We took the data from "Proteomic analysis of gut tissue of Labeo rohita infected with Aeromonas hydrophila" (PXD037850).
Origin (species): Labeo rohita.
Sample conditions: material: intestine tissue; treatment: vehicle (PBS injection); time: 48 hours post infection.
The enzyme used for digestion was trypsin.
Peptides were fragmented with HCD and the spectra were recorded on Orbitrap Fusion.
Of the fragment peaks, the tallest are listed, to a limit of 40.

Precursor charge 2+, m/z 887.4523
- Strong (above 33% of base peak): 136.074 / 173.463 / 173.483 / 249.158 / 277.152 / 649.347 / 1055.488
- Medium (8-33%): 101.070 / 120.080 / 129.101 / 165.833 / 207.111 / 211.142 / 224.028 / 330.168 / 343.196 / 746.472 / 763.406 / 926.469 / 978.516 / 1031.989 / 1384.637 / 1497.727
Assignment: YLLDTLEYNPELYK (90%)
Theoretical neutral mass: 1772.8873 Da
Bonds covered: 6 of 13
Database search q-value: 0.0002
Taxon: Labeo rohita
Observed mass: 1772.890 Da
Peaks accounted for:
y5: 649.347
y6 +N: 763.406
y7 +Y: 926.469
y8 +E: 1055.488
y11 +DTL: 1384.637
y12 +L: 1497.727
b2 +YL: 277.152
y1-H2O: 129.101
a2: 249.158
immonium Y: 136.074